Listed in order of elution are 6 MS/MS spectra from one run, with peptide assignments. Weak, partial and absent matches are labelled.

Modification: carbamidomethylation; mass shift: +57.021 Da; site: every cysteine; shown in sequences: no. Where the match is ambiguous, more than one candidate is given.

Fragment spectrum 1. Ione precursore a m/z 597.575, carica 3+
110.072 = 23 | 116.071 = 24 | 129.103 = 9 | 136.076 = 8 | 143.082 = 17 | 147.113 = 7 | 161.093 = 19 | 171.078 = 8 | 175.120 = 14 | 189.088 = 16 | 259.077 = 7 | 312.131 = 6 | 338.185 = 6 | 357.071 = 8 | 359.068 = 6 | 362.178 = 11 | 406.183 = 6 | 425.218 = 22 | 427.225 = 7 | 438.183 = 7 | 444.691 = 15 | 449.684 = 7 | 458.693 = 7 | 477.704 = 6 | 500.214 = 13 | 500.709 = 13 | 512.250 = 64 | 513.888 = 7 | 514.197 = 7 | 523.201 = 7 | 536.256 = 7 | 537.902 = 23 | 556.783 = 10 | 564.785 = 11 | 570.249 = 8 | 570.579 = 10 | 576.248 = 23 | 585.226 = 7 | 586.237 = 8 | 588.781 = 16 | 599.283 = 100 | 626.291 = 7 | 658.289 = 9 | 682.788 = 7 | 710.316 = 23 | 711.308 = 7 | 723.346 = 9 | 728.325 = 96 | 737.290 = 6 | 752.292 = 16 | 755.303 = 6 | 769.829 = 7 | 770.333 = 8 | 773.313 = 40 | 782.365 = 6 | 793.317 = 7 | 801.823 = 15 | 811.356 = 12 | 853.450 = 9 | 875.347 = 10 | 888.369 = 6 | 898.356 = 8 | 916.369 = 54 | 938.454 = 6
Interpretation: STSSHGTDE(+14.02)M(+15.99)ESSSYR - strong
Mods: methylation on E9 and oxidation on M10 | Molecular formula: C69H107N21O33S | Calculated mass: 1789.7061 Da | Explained intensity: 67% | Source protein: PHD finger protein 6 (PHF6, Q8IWS0) | Location: 181-196 | Protein's organism: Homo sapiens
Peaks accounted for: [(175.120, "y1"), (338.185, "y2"), (425.218, "y3"), (512.250, "y4"), (599.283, "y5"), (728.325, "y6"), (438.183, "y7(2+)"), (801.823, "y14(2+)"), (189.088, "b2"), (500.214, "b5"), (658.289, "b7"), (773.313, "b8"), (916.369, "b9"), (458.693, "b9(2+)"), (710.316, "y6-18"), (711.308, "y6-17"), (406.183, "y7-64(2+)"), (500.709, "y8-18(2+)"), (769.829, "y14-64(2+)"), (793.317, "y14-17(2+)"), (171.078, "b2-18"), (755.303, "b8-18"), (898.356, "b9-18"), (449.684, "b9-18(2+)"), (523.201, "b10-18(2+)"), (161.093, "a2"), (576.248, "prec-64(3+)"), (312.131, "internal-SSH"), (110.072, "H immonium"), (136.076, "Y immonium"), (770.333, "y14-64(2+) iso1")]

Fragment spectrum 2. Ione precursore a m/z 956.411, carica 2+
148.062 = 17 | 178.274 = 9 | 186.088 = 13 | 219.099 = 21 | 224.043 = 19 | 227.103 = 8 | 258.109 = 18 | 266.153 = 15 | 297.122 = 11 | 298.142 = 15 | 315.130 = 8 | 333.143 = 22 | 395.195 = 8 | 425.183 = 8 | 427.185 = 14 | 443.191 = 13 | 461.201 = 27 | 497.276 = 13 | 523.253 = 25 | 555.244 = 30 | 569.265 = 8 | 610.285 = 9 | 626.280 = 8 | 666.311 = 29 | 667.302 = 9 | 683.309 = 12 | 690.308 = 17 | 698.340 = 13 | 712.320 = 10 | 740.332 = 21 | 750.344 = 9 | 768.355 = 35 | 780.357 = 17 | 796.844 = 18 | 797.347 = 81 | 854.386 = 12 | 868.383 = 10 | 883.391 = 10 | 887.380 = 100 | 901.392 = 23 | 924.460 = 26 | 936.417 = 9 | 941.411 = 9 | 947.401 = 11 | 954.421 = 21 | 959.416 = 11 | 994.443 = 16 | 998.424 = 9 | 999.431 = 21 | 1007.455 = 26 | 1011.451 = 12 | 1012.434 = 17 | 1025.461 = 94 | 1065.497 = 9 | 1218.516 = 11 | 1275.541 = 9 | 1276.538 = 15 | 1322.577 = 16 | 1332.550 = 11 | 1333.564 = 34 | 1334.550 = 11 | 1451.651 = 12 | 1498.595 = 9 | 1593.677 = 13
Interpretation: AADPPAE(+14.02)NSSAPEAEQGGAE - strong
Mods: methylation on E7 | Molecular formula: C77H118N22O35 | Calculated mass: 1910.8130 Da | Explained intensity: 46% | Source protein: Y-box-binding protein 1 (YBX1, P67809) | Location: 305-324 | Protein's organism: Homo sapiens
Peaks accounted for: [(148.062, "y1"), (219.099, "y2"), (333.143, "y4"), (461.201, "y5"), (887.380, "y9"), (258.109, "b3"), (523.253, "b6"), (666.311, "b7"), (780.357, "b8"), (954.421, "b10"), (1025.461, "b11"), (315.130, "y4-18"), (443.191, "y5-18"), (936.417, "b10-18"), (1007.455, "b11-18"), (186.088, "internal-QG"), (227.103, "internal-PE"), (266.153, "internal-PPA"), (298.142, "internal-APE"), (427.185, "internal-PEAE"), (555.244, "internal-PEAEQ"), (610.285, "internal-PPAE(+14.02)NS")]

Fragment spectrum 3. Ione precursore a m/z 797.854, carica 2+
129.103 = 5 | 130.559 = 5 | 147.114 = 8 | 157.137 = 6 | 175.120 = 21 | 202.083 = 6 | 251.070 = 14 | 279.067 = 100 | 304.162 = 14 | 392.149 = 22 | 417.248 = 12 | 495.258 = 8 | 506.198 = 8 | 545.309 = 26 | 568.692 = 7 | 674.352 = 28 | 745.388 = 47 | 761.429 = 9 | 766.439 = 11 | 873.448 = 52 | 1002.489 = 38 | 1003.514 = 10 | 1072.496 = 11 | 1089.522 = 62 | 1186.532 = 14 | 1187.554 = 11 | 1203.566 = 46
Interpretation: M(+31.99)DLNSEQAEQLER - strong
Mods: dioxidation on M1 | Molecular formula: C62H103N19O28S | Calculated mass: 1593.6941 Da | Explained intensity: 87% | Source protein: Protein FAM98B (FAM98B, Q52LJ0) | Location: 197-209 | Protein's organism: Homo sapiens
Peaks accounted for: [(175.120, "y1"), (304.162, "y2"), (417.248, "y3"), (545.309, "y4"), (674.352, "y5"), (745.388, "y6"), (873.448, "y7"), (1002.489, "y8"), (1089.522, "y9"), (1203.566, "y10"), (279.067, "b2"), (392.149, "b3"), (506.198, "b4"), (1072.496, "y9-17"), (1186.532, "y10-17"), (251.070, "a2"), (202.083, "internal-NS")]

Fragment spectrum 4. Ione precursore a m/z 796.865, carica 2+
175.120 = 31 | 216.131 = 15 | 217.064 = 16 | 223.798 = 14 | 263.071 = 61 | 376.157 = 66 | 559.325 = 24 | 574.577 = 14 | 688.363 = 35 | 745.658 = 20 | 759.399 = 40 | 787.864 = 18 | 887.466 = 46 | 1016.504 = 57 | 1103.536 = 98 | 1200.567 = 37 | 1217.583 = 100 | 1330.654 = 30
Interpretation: M(+15.99)DLNSEQAEQLE(+14.02)R - moderate
Peaks accounted for: [(175.120, "y1"), (559.325, "y4"), (688.363, "y5"), (759.399, "y6"), (887.466, "y7"), (1016.504, "y8"), (1103.536, "y9"), (1217.583, "y10"), (1330.654, "y11"), (263.071, "b2"), (376.157, "b3"), (1200.567, "y10-17"), (787.864, "prec-18(2+)")]

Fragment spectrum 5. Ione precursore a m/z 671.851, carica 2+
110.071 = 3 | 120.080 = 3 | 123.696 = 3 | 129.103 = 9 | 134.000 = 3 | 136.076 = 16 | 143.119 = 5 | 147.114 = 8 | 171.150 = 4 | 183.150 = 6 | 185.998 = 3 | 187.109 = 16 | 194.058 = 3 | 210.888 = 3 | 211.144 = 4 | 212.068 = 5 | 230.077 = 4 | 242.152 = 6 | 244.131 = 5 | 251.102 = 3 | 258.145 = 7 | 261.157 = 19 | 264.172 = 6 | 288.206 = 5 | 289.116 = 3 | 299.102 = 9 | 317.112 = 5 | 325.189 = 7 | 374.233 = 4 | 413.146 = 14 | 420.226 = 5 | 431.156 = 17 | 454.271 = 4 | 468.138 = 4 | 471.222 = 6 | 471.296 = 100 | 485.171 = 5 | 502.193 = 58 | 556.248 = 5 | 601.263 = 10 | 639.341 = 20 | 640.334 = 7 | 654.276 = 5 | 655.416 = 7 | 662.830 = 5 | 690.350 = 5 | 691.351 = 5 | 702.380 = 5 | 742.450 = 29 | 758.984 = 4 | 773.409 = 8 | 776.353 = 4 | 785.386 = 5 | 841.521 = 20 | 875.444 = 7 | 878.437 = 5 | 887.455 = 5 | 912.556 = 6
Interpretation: (+27.99)-SNSNAVSAIPINK - strong
Mods: formylation on the N-terminus | Molecular formula: C56H95N17O21 | Calculated mass: 1341.6888 Da | Explained intensity: 68% | Source protein: Transcription factor AP-2-alpha (TFAP2A, P05549) | Location: 185-197 | Protein's organism: Homo sapiens
Peaks accounted for: [(147.114, "y1"), (261.157, "y2"), (471.296, "y4"), (655.416, "y6"), (742.450, "y7"), (841.521, "y8"), (912.556, "y9"), (230.077, "b2"), (317.112, "b3"), (431.156, "b4"), (502.193, "b5"), (601.263, "b6"), (129.103, "y1-18"), (244.131, "y2-17"), (454.271, "y4-17"), (212.068, "b2-18"), (299.102, "b3-18"), (413.146, "b4-18"), (485.171, "b5-17"), (289.116, "a3"), (183.150, "internal-IP-28"), (187.109, "internal-VS"), (211.144, "internal-IP"), (258.145, "internal-AVS"), (325.189, "internal-PIN")]

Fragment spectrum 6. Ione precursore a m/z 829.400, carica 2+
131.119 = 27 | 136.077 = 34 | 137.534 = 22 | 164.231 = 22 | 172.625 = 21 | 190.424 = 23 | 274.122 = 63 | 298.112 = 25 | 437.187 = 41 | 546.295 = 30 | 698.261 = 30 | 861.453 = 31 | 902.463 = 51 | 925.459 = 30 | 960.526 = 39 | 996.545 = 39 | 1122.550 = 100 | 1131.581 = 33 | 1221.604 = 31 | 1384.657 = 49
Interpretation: LCYVGYNIEQE(+14.02)QK - very weak
Peaks accounted for: [(546.295, "y4"), (902.463, "y7"), (1122.550, "y9"), (1221.604, "y10"), (1384.657, "y11"), (274.122, "b2"), (437.187, "b3"), (136.077, "Y immonium")]

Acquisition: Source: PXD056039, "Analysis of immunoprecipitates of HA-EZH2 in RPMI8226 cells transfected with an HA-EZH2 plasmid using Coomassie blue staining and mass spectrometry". The biological source of the sample is Homo sapiens. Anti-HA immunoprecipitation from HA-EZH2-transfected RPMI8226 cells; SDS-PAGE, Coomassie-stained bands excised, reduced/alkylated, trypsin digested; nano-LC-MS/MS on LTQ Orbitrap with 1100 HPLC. Sample conditions: strain: RPMI8226; material: myeloma cell line immunoprecipitate; genotype: transfected with HA-EZH2 plasmid; treatment: anti-HA immunoprecipitation (bait HA-EZH2); extract: anti-HA immunoprecipitate, SDS-PAGE gel band, trypsin digest. Enzymatic digestion was performed using trypsin. MS/MS on LTQ Orbitrap, fragmentation by HCD.